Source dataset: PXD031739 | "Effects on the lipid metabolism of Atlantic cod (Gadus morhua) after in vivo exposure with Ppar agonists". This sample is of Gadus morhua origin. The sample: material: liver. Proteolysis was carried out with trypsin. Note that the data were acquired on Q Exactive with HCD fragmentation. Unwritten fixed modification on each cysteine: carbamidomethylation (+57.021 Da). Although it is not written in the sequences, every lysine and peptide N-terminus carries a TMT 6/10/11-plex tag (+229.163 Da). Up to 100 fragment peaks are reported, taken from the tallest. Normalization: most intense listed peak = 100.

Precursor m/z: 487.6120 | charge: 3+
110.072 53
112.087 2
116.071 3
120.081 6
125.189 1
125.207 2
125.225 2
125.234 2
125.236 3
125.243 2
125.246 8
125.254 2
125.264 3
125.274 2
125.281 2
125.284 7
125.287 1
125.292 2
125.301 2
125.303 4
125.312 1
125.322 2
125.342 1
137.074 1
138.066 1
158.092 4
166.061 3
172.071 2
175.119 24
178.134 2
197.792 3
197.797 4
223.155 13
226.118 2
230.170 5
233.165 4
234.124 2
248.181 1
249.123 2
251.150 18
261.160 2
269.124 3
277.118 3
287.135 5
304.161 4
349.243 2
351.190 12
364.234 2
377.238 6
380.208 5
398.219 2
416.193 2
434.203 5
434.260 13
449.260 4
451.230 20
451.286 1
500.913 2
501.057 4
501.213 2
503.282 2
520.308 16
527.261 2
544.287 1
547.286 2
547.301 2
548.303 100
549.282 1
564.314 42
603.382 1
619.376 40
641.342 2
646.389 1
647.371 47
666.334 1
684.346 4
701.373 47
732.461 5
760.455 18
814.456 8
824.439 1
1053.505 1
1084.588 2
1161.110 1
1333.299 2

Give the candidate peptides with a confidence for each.
1) FGNVIHLFER (confidence 0.99)

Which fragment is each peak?
- 110.072: H immonium
- 112.087: R-NH3 immonium
- 120.081: F immonium
- 158.092: y1-NH3
- 172.071: internal GN
- 175.119: y1
- 223.155: internal IH-CO
- 226.118: y3^2+
- 230.170: cleaved tag
- 233.165: internal LF-CO
- 249.123: internal FE-CO
- 251.150: internal IH
- 261.160: internal LF
- 277.118: internal FE
- 287.135: y2-NH3
- 304.161: y2
- 349.243: a1
- 351.190: y5^2+
- 364.234: internal IHL
- 377.238: b1
- 398.219: internal HLF
- 434.203: y3-NH3
- 434.260: b2
- 449.260: b6^2+
- 451.230: y3
- 520.308: a3
- 527.261: internal HLFE
- 547.286: y4-NH3
- 548.303: b3
- 564.314: y4
- 619.376: a4
- 647.371: b4
- 684.346: y5-NH3
- 701.373: y5
- 732.461: a5
- 760.455: b5
- 814.456: y6
- 1084.588: y9

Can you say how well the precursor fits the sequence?
The computed m/z is 487.6119; the error is therefore +0.2 ppm.

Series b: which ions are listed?
b1, b2, b3, b4, b5 and b6.

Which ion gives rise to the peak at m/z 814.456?
You are looking at y6 at m/z 814.456, which corresponds to the last 6 residues (IHLFER), charge 1+.

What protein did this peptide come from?
Pyruvate carboxylase (pc, A0A8C5FNX4), residues 299 to 308.